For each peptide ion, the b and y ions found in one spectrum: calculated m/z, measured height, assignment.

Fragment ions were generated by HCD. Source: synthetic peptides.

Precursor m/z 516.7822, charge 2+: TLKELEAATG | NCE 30
[
177.09,100.0 y2
215.14,19.0 b2
248.12,7.0 y3
343.23,4.0 b3
357.71,4.0 b6^2
393.22,17.0 b7^2
428.74,7.0 b8^2
448.20,2.0 y5
466.26,3.0 y9^2
472.28,11.0 b4
479.27,13.0 b9^2
585.36,6.0 b5
714.40,19.0 b6
785.44,34.0 b7
818.43,13.0 y8
856.48,45.0 b8
]

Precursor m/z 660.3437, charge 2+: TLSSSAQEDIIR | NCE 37
[
175.12,32.0 y1
215.14,56.0 b2
288.20,12.0 y2
302.17,8.0 b3
387.21,1.0 y6^2
401.29,41.0 y3
516.31,22.0 y4
645.36,24.0 y5
773.42,28.0 y6
844.45,30.0 y7
931.48,33.0 y8
1018.52,32.0 y9
1105.55,100.0 y10
]

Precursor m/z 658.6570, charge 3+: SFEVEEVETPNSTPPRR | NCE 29
[
175.12,9.0 y1
235.11,35.0 b2
263.17,1.0 y4^2
364.15,32.0 b3
462.75,9.0 y8^2
463.22,3.0 b4
513.28,16.0 y9^2
525.33,3.0 y4
577.80,28.0 y10^2
592.26,2.0 b5
627.33,31.0 y11^2
691.85,47.0 y12^2
756.38,100.0 y13^2
805.91,76.0 y14^2
870.43,80.0 y15^2
924.50,2.0 y8
]

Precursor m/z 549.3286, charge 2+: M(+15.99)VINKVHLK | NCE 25
[
147.11,39.5 y1
247.11,76.6 b2
260.20,58.0 y2
360.20,48.1 b3
369.73,1.2 y6^2
397.26,34.6 y3
419.73,35.8 b7^2
426.28,24.7 y7^2
474.24,6.2 b4
475.81,8.6 y8^2
476.28,80.2 b8^2
496.32,25.9 y4
602.33,6.2 b5
624.42,18.5 y5
701.40,18.5 b6
738.46,65.4 y6
838.46,33.3 b7
851.55,100.0 y7
950.61,7.4 y8
951.54,22.2 b8
]

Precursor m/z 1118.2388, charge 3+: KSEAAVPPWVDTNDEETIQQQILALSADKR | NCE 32
[
175.12,13.8 y1
303.21,41.4 y2
345.18,3.4 b3
416.21,5.2 b4
487.25,17.2 b5
489.28,5.2 y4
576.31,17.2 y5
586.32,100.0 b6
683.37,5.2 b7
685.89,5.2 y12^2
689.39,12.1 y6
760.43,19.0 y7
873.52,24.1 y8
922.00,3.4 y16^2
935.43,3.4 b17^2
966.50,3.4 b9
986.60,13.8 y9
1065.57,6.9 b10
1087.06,3.4 y19^2
1114.66,12.1 y10
1144.57,5.2 y20^2
1242.72,8.6 y11
1287.15,6.9 y22^2
1335.67,8.6 y23^2
1370.78,13.8 y12
1384.20,94.8 y24^2
1433.73,3.4 y25^2
1584.91,1.7 y14
]

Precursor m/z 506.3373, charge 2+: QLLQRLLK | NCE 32
[
147.11,53.0 y1
242.15,25.0 b2
260.20,17.0 y2
320.20,4.0 b5^2
329.22,3.0 y5^2
355.23,8.0 b3
373.28,4.0 y3
376.74,8.0 b6^2
385.77,12.0 y6^2
433.28,34.0 b7^2
442.31,9.0 y7^2
529.38,15.0 y4
639.39,9.0 b5
657.44,41.0 y5
752.48,13.0 b6
770.52,100.0 y6
865.56,22.0 b7
883.61,16.0 y7
]

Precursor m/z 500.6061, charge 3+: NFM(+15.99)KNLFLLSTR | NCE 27
[
175.12,5.0 y1
238.65,2.0 y4^2
262.12,7.0 b2
276.17,4.0 y2
295.19,5.0 y5^2
363.20,59.0 y3
382.69,8.0 b6^2
409.15,5.0 b3
456.23,8.0 b7^2
476.28,100.0 y4
512.77,2.0 b8^2
537.25,2.0 b4
546.33,2.0 y9^2
589.37,97.0 y5
619.85,10.0 y10^2
651.29,14.0 b5
736.44,24.0 y6
764.38,31.0 b6
849.52,4.0 y7
911.44,19.0 b7
963.56,4.0 y8
1024.53,5.0 b8
]